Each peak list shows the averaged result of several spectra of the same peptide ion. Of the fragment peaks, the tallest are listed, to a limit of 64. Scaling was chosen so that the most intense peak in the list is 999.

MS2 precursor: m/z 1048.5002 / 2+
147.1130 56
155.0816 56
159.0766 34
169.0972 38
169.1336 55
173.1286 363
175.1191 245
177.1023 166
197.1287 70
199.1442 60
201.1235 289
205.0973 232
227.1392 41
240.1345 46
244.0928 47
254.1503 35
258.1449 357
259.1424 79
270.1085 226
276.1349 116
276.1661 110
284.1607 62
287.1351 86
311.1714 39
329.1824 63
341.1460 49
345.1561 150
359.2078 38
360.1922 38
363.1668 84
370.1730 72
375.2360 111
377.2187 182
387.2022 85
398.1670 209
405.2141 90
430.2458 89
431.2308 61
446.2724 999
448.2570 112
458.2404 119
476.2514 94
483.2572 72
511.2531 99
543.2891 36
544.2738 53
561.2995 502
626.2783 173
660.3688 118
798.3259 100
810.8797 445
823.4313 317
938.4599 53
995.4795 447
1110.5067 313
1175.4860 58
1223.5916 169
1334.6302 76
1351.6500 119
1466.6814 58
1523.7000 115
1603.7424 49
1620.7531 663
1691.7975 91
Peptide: SIGFAPGDQLDGDYVN(deam)AVTR
Reliability: 99%
Mods: deamidation on N16; Intensity explained: 85%; Taxon: Escherichia coli
Fragment assignments: 155.08 is internal-PG, 169.10 is internal-AP, 173.13 is a2, 175.12 is y1, 177.10 is internal-GF-CO, 201.12 is b2, 205.10 is internal-GF, 240.13 is b3-H2O, 244.09 is internal-DQ, 258.14 is b3, 259.14 is y2-NH3, 270.11 is internal-PGD, 276.13 is internal-GFA, 276.17 is y2, 341.15 is internal-APGD, 375.24 is y3, 377.22 is a4, 387.20 is b4-H2O, 398.17 is internal-PGDQ, 405.21 is b4, 446.27 is y4, 448.26 is a5, 458.24 is b5-H2O, 476.25 is b5, 511.25 is internal-PGDQL, 543.29 is y5-H2O, 544.27 is y5-NH3, 561.30 is y5, 626.28 is internal-PGDQLD, 660.37 is y6, 810.88 is y15++, 823.43 is y7, 938.46 is y8, 995.48 is y9, 1110.51 is y10, 1223.59 is y11, 1334.63 is y12-NH3, 1351.65 is y12, 1466.68 is y13, 1523.70 is y14, 1620.75 is y15, 1691.80 is y16

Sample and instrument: Species of origin: Escherichia coli. Which fragmentation method? HCD.